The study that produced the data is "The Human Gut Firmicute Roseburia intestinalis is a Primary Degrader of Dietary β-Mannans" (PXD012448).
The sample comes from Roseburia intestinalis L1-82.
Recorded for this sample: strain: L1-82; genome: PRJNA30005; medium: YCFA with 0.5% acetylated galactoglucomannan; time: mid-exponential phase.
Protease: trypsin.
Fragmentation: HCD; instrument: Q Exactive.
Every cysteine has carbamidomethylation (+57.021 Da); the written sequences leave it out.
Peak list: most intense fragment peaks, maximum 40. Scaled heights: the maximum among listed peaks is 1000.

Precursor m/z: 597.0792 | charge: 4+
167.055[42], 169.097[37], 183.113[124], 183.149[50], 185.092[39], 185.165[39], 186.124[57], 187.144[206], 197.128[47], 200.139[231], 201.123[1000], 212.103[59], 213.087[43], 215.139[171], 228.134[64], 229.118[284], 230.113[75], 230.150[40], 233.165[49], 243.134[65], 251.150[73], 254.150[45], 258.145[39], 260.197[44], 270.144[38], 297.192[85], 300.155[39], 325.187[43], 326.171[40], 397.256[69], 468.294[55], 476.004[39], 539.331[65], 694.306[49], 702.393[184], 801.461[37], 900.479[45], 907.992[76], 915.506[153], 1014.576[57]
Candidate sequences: {"DLAGTISSLKEQQVNVYAAHLK": "confident, 99%"}
PTMs: none
Calculated monoisotopic mass: 2384.2700 Da
Matched intensity: 77%
Cleavages seen: 11 of 21
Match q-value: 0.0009
Organism: Roseburia intestinalis
Precursor neutral mass: 2384.288 Da
Stretches of unproven order: D1-L2, G4-I6, S7-Q13, L21-K22
Ion assignments:
187.144	internal TI-CO
197.128	internal TI-H2O
200.139	internal QV-CO
201.123	a(2)
212.103	internal AGT-H2O
215.139	internal TI
228.134	internal QV
229.118	b(2)
230.113	internal AGT
230.150	internal KE-CO
251.150	internal HL
258.145	internal KE
260.197	y(2)
300.155	b(3)
397.256	y(3)
468.294	y(4)
539.331	y(5)
702.393	y(6)
801.461	y(7)
907.992	y(16)²⁺
915.506	y(8)
1014.576	y(9)